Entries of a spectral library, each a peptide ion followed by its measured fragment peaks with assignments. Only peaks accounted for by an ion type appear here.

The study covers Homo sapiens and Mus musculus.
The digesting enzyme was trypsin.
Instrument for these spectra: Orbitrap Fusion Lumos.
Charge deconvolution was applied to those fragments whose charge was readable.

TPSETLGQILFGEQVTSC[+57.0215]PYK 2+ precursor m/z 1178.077
1315.611=999 (y11)
407.231=962 (y3)
1428.691=926 (y12)
1168.529=866 (y10)
1541.762=643 (y13)
397.174=622 (b4-H2O)
567.265=596 (y4)
654.293=594 (y5)
415.182=520 (b4)
854.406=503 (y7)
927.481=498 (b9)
814.408=493 (b8)
755.344=437 (y6)
498.220=373 (b5-H2O)
171.112=311 (a2)
Probability correct: 99%

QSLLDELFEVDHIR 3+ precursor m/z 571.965
915.473=999 (y7)
768.403=765 (y6)
425.263=571 (y3)
639.358=569 (y5)
540.289=519 (y4)
668.328=411 (b6-H2O)
245.077=273 (int(DE))
175.119=227 (y1)
539.284=195 (b5-H2O)
781.414=188 (b7-H2O)
358.163=181 (int(LDE))
1272.624=170 (y10)
458.240=147 (y7++)
229.119=135 (int(LD))
750.392=134 (y6-H2O)
1028.556=125 (y8)
288.203=117 (y2)
311.172=109 (b3-H2O)
201.124=91 (int(SL))
277.119=87 (int(FE))
217.083=75 (int(DE-CO))
173.129=69 (int(SL-CO))
198.088=65 (b2-H2O)
375.702=61 (y6-H2O++)
636.816=59 (y10++)
249.124=58 (int(FE-CO))
424.259=57 (b4-H2O)
579.307=55 (y9++)
928.476=54 (b8-H2O)
312.155=49 (b3-NH3)
898.444=48 (y7-NH3)
1157.603=48 (y9)
320.183=47 (y5++)
216.099=46 (b2)
342.204=44 (int(LLD))
621.341=44 (y5-H2O)
Probability correct: 99%

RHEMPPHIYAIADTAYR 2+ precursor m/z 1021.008
2041.011=999 (precursor)
1531.743=196 (b13)
510.268=190 (y4)
1487.760=141 (y13)
1012.500=85 (precursor-NH3++)
175.119=69 (y1)
1232.602=63 (b10)
1390.705=56 (y12)
1043.505=54 (y9)
423.210=47 (b3)
1618.794=45 (y14)
554.253=40 (b4)
1161.568=40 (b9)
277.141=34 (b2-NH3)
406.184=33 (b3-NH3)
526.256=31 (a4)
744.391=24 (y13++)
321.159=23 (y2-NH3)
1514.735=23 (b13-NH3)
1156.604=22 (y10)
885.416=22 (b7)
499.755=20 (b8++)
157.109=19 (y1-H2O)
1867.884=18 (y16-NH3)
235.119=17 (int(PH))
326.155=15 (int(MPP))
537.227=14 (b4-NH3)
294.169=13 (b2)
158.092=11 (y1-NH3)
Probability correct: 99%

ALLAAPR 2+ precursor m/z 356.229
527.331=999 (y5)
414.247=997 (y4)
157.134=903 (a2)
86.097=706 (imm. L/I)
255.146=415 (y2-NH3)
185.129=393 (b2)
343.210=235 (y3)
175.119=207 (y1)
272.173=154 (y2)
326.182=81 (y3-NH3)
158.093=55 (y1-NH3)
169.097=35 (int(AP))
141.102=24 (int(AP-CO))
112.087=23 (imm. R-NH3)
Probability correct: 98%